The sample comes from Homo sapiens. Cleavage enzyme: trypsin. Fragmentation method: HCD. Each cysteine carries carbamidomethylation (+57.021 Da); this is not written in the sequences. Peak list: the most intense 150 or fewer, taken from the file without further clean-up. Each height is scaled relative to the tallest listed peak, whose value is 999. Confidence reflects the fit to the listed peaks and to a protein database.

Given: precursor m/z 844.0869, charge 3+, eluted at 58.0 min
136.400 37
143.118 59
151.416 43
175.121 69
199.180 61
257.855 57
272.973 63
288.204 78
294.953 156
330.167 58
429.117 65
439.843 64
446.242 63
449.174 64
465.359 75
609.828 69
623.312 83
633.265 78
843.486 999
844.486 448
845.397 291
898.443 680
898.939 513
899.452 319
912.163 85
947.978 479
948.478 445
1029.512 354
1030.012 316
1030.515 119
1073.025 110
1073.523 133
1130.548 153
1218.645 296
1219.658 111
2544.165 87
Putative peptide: GLTNSYVGSNYRPSFLQDNELR
Probability: 90%
Modifications: none | Chemical formula: C110H168N32O37 | Monoisotopic mass: 2529.2248 Da | Share of listed intensity explained: 47% | Cleavages seen: 6 of 21 | Measured neutral mass: 2529.239 Da
Labelled peaks:
143.12 a2
175.12 y1
288.20 y2
898.44 y15++
898.94 y15++ isotope
947.98 y16++
948.48 y16++ isotope
1029.51 y17++
1030.01 y17++ isotope
1030.52 y17++ 2nd isotope
1073.03 y18++
1073.52 y18++ isotope